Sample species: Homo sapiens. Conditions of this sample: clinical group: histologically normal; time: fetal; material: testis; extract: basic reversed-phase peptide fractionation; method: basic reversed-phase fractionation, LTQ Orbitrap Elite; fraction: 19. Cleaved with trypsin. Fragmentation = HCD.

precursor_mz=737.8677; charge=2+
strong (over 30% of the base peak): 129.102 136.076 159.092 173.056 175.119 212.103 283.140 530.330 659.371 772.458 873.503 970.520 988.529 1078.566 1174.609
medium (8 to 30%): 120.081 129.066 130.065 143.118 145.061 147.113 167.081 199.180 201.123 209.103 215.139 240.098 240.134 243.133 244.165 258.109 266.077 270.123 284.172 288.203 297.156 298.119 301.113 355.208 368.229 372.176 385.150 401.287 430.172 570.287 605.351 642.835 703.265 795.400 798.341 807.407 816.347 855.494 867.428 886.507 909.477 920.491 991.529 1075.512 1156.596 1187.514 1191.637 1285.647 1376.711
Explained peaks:
988.529,y8
1174.609,y9
873.503,y7
970.520,y8-H2O
175.119,y1
659.371,y5
159.092,Imm-W
173.056,b1
772.458,y6
530.330,y4
301.113,b2
288.203,y2
1156.596,y9-H2O
401.287,y3
855.494,y7-H2O
145.061,a1
642.835,y10-H2O 2+
243.133,int(IE)
798.341,b6-H2O
1187.514,b9
816.347,b6
430.172,int(QWD)
1285.647,y10-NH3
372.176,int(IEE)
703.265,b5
215.139,int(TI)
Peptide call: [+43.0058]-EQWDTIEELIR, 99%
PTMs: carbamylation on the N-terminus | Calculated mass: 1473.7100 Da | Precursor error: +7.4 ppm | Share of listed intensity explained: 53% | Species: Homo sapiens | Precursor neutral mass: 1473.721 Da | Order taken from the database: none